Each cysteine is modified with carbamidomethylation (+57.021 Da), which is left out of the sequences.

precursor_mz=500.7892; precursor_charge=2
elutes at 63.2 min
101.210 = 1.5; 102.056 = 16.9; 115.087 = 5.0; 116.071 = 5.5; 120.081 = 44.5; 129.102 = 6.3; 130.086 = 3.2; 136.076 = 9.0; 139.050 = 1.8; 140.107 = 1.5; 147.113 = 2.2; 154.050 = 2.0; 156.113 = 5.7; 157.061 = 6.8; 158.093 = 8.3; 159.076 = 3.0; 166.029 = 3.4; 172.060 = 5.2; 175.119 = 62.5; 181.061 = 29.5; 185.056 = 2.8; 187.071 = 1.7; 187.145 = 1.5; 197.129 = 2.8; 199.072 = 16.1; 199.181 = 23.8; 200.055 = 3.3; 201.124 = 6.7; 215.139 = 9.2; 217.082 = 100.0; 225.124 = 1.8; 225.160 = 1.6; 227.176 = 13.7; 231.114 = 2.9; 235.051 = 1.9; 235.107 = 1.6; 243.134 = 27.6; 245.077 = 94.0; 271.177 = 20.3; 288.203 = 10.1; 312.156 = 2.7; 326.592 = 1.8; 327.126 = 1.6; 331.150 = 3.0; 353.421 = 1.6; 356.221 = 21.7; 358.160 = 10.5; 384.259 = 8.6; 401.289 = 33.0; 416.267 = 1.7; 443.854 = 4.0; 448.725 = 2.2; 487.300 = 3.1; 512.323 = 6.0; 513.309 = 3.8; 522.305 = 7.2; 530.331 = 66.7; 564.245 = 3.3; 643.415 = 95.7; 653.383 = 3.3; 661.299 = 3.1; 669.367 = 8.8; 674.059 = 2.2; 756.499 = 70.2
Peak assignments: 175.119: y1 +R | 288.203: y2 +I | 401.289: y3 +L | 530.331: y4 +E | 643.415: y5 +L | 756.499: y6 +L | 245.077: b2 +DE | 358.160: b3 +L | 158.093: y1-17 | 271.177: y2-17 | 384.259: y3-17 | 512.323: y4-18 | 513.309: y4-17 | 217.082: a2 | 199.181: internal-LL-28 | 215.139: internal-EL-28 | 225.124: internal-EL-18 | 227.176: internal-LL | 243.134: internal-EL | 356.221: internal-ELL | 102.056: imm. E
Interpretation: DELLELIR (99%)
Monoisotopic mass: 999.5601 Da; Error: +3.8 ppm; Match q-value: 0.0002; Observed mass: 999.564 Da; Order not fixed by the main ion series: D1-E2

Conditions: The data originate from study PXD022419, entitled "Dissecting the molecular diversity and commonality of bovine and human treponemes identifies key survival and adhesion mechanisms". The sample: material: cell pellet. The peptides result from digestion with trypsin. The instrument in this experiment was Q Exactive.